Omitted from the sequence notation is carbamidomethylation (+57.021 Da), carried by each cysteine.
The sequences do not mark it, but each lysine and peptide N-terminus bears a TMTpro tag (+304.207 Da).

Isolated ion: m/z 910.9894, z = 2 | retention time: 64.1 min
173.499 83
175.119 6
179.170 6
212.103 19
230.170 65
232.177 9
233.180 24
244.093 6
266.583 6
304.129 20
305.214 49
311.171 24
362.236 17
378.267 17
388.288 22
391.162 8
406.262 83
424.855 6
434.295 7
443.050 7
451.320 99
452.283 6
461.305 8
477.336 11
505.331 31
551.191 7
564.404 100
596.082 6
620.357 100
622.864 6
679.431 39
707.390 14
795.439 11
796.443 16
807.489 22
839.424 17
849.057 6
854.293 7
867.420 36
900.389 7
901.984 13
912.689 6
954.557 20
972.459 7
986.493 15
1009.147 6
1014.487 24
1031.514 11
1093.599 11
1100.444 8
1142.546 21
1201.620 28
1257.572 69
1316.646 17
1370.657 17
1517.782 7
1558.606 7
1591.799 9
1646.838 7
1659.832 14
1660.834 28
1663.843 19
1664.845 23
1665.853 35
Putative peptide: TVDSCFQDLK
Certainty: near certain, 99%
Error: +0.4 ppm
Intensity explained: 60%
Bonds covered: 9 of 9
Protein: Leucine zipper transcription factor-like protein 1 (Lztfl1, Q562C6)
Order taken from the database: none
Labelled peaks:
173.499 83 unassigned
175.119 6 unassigned
179.170 6 unassigned
212.103 19 unassigned
230.170 65 unassigned
232.177 9 unassigned
233.180 24 unassigned
244.093 6 int QD
266.583 6 unassigned
304.129 20 unassigned
305.214 49 cleaved tag
311.171 24 unassigned
362.236 17 unassigned
378.267 17 a1
388.288 22 unassigned
391.162 8 int FQD
406.262 83 b1
424.855 6 unassigned
434.295 7 y1-NH3
443.050 7 unassigned
451.320 99 y1
452.283 6 unassigned
461.305 8 unassigned
477.336 11 a2
505.331 31 b2
551.191 7 int CFQD
564.404 100 y2
596.082 6 unassigned
620.357 100 b3
622.864 6 unassigned
679.431 39 y3
707.390 14 b4
795.439 11 unassigned
796.443 16 unassigned
807.489 22 y4
839.424 17 a5
849.057 6 unassigned
854.293 7 unassigned
867.420 36 b5
900.389 7 unassigned
901.984 13 precursor-H2O²⁺
912.689 6 unassigned
954.557 20 y5
972.459 7 unassigned
986.493 15 a6
1009.147 6 unassigned
1014.487 24 b6
1031.514 11 unassigned
1093.599 11 unassigned
1100.444 8 unassigned
1142.546 21 b7
1201.620 28 y7
1257.572 69 b8
1316.646 17 y8
1370.657 17 b9
1517.782 7 unassigned
1558.606 7 unassigned
1591.799 9 unassigned
1646.838 7 unassigned
1659.832 14 unassigned
1660.834 28 unassigned
1663.843 19 unassigned
1664.845 23 unassigned
1665.853 35 unassigned

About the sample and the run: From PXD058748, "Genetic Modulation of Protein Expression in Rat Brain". The sample originates from Rattus norvegicus. Recorded for this sample: material: whole brain. Proteins were cut into peptides with trypsin. For these measurements the instrument was Orbitrap Fusion and fragmentation was done by HCD.